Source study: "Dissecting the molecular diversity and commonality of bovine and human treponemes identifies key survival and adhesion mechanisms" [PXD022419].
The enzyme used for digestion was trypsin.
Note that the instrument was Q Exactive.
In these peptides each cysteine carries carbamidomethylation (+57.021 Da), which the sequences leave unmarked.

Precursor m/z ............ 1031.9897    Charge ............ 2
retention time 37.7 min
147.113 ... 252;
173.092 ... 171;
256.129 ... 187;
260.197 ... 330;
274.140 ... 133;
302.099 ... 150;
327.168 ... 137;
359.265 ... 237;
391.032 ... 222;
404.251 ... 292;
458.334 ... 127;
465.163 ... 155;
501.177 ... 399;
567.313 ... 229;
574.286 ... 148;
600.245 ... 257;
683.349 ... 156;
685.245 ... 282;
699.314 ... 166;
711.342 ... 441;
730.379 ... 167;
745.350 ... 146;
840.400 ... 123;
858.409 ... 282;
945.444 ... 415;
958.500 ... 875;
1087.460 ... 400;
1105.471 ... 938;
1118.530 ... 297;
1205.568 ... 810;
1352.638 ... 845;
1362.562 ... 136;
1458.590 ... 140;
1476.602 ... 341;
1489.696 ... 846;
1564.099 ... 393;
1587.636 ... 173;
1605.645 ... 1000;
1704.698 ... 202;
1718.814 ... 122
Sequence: TATATQHFSCPCGGEVVLK
Conf.: near certain
Alternatives: none in contention
PTMs: only the fixed ones; Elemental formula: C87H139N25O29S2; Calculated monoisotopic mass: 2061.9612 Da; Matched intensity: 84%; Cleavages seen: 14 of 18; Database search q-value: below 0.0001; Protein match: Uncharacterized protein (FUT82_06705, A0A0B7GTJ3); Location: 10-28; Observed mass: 2061.965 Da; Order not fixed by the main ion series: T1-A2, T5-Q6, P11-C12
Fragment matches: 147.11: y(1), 173.09: b(2), 256.13: b(3)-18, 260.20: y(2), 274.14: b(3), 327.17: b(4)-18, 359.27: y(3), 458.33: y(4), 501.18: int(PCGGE), 574.29: b(6), 600.25: int(PCGGEV), 683.35: a(7), 711.34: b(7), 745.35: y(13)^2+, 840.40: b(8)-18, 858.41: b(8), 945.44: b(9), 958.50: y(9), 1087.46: b(10)-18, 1105.47: b(10), 1118.53: y(10), 1205.57: y(11), 1352.64: y(12), 1362.56: b(12), 1458.59: b(14)-18, 1476.60: b(14), 1489.70: y(13), 1587.64: b(15)-18, 1605.65: b(15), 1704.70: b(16), 1718.81: y(15)